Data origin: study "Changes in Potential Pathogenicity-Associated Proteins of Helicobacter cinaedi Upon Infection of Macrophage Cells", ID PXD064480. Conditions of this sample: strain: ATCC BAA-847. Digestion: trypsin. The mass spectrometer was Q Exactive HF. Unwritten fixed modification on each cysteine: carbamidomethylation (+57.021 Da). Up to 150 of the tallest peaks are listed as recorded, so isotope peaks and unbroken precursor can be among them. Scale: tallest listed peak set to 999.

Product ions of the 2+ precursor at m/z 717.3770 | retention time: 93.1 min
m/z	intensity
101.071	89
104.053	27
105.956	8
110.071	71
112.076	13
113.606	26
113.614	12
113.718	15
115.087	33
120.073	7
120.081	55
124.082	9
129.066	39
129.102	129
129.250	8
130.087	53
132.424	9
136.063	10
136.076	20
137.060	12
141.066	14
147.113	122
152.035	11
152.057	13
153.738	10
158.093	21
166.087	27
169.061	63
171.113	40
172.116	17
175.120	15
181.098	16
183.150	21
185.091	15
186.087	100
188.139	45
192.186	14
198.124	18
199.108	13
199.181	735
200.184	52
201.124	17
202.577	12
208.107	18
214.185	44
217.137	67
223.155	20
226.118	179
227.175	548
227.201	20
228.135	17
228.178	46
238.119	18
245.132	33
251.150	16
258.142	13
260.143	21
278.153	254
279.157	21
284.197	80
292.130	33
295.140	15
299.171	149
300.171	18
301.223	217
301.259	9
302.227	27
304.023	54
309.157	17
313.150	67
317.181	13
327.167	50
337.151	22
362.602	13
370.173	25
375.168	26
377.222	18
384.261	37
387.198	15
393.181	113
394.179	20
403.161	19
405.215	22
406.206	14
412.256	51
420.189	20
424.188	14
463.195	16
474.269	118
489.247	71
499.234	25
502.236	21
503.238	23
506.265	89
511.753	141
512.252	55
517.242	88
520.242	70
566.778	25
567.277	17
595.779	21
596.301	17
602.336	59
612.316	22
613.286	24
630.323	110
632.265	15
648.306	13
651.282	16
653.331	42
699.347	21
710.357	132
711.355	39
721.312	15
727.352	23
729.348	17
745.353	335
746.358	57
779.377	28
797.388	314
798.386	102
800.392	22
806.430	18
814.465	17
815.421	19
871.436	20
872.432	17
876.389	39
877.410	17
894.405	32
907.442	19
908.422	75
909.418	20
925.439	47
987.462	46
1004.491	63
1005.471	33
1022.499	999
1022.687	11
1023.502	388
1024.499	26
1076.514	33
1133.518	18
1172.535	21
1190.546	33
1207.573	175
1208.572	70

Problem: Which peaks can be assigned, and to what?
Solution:
- 147.11: y1+ +K
- 278.15: y2+ +M
- 393.18: y3+ +D
- 506.27: y4+ +I
- 653.33: y5+ +F
- 710.36: y6+ +G
- 797.39: y7+ +S
- 925.44: y8+ +Q
- 1022.50: y9+ +P
- 511.75: y9++
- 1207.57: y11+ +GQ
- 227.18: b2+ +LL
- 284.20: b3+ +G
- 412.26: b4+ +Q
- 129.10: y1-H2O+
- 130.09: y1-NH3+
- 260.14: y2-H2O+
- 375.17: y3-H2O+
- 779.38: y7-H2O+
- 907.44: y8-H2O+
- 908.42: y8-NH3+
- 1004.49: y9-H2O+
- 1005.47: y9-NH3+
- 503.24: y9-NH3++
- 566.78: y10-H2O++
- 1190.55: y11-NH3+
- 595.78: y11-NH3++
- 199.18: a2+
- 384.26: a4+
- 158.09: internal GQ-CO
- 171.11: internal LG
- 186.09: internal GQ
- 198.12: internal QP-CO
- 226.12: internal QP
- 292.13: internal SGF
- 295.14: internal PQS-H2O
- 299.17: internal LGQ
- 313.15: internal PQS
- 370.17: internal PQSG
- 405.22: internal SGFI
- 420.19: internal QSGF
- 517.24: internal PQSGF
- 630.32: internal PQSGFI
- 101.07: Q immonium
- 104.05: M immonium
- 120.08: F immonium
- 200.18: a2+ M+1
- 228.18: b2+ M+1
- 279.16: y2+ M+1
- 512.25: y9++ M+1
- 567.28: y10-H2O++ M+1
- 711.36: y6+ M+1
- 798.39: y7+ M+1
- 909.42: y8-NH3+ M+1
- 1023.50: y9+ M+1
- 1024.50: y9+ M+2
- 1208.57: y11+ M+1

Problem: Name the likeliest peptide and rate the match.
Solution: LLGQPQSGFIDMK
Confidence: very high, 99%
Could also be: nothing close